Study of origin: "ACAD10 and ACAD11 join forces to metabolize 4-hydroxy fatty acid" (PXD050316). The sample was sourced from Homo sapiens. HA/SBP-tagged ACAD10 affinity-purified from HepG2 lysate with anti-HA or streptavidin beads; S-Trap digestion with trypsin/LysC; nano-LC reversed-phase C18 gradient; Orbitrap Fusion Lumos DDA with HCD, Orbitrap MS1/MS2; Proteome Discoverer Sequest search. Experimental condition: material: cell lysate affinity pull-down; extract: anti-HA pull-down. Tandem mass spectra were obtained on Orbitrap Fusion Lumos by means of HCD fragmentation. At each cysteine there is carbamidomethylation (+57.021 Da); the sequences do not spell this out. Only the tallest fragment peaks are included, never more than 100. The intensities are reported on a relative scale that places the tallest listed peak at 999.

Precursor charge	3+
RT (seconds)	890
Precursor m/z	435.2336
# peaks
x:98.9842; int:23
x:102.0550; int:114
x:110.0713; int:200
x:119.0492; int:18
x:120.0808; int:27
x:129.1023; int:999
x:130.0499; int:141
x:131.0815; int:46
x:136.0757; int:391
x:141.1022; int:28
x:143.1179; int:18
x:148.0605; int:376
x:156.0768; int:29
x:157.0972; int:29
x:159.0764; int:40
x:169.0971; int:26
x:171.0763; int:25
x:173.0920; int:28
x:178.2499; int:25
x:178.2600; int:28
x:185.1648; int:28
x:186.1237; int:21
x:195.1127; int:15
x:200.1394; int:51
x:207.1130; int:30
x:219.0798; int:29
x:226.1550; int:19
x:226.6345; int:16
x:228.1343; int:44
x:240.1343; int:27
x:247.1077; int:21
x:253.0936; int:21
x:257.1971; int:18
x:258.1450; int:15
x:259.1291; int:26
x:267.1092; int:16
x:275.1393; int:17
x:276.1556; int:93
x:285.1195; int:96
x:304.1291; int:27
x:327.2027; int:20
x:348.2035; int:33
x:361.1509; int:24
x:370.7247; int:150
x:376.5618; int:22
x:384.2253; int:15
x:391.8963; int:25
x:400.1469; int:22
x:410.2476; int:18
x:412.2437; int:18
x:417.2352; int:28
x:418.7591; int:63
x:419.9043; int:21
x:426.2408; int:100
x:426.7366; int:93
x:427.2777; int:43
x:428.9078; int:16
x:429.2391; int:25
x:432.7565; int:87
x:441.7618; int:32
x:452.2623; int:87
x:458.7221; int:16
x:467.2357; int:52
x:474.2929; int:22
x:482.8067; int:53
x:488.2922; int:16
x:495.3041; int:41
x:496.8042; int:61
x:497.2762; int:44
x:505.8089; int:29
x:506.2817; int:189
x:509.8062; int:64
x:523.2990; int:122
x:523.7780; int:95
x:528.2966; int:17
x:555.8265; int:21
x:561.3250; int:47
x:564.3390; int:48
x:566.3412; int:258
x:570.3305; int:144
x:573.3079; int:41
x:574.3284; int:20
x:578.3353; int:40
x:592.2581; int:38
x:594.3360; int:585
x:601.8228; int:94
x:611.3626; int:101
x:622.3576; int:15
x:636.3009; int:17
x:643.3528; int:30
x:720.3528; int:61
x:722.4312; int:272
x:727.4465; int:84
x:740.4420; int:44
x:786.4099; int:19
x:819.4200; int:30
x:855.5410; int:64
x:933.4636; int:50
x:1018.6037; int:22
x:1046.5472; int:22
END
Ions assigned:
  148.0605 y1
  592.2581 y5
  720.3528 y6
  819.4200 y7
  933.4636 y8
  467.2357 y8 2+
  1046.5472 y9
  523.7780 y9 2+
  573.3079 y10 2+
  601.8228 y11 2+
  159.0764 b2
  258.1450 b3
  130.0499 y1-H2O
  458.7221 y8-NH3 2+
  240.1343 b3-H2O
  131.0815 a2
  102.0550 immonium E
Potential peptides:
1. TGVLNVKKNSDE [99%]
Modified residues: none
Formula: C54H94N16O21
Theoretical neutral mass: 1302.6779 Da
Bond coverage: 8 of 11
Source protein: U3 small nucleolar ribonucleoprotein protein MPP10 (MPHOSPH10, O00566)
Location: 344-355
Specificity: one end was not made by the enzyme
Residues whose order the peaks leave open: K8-D11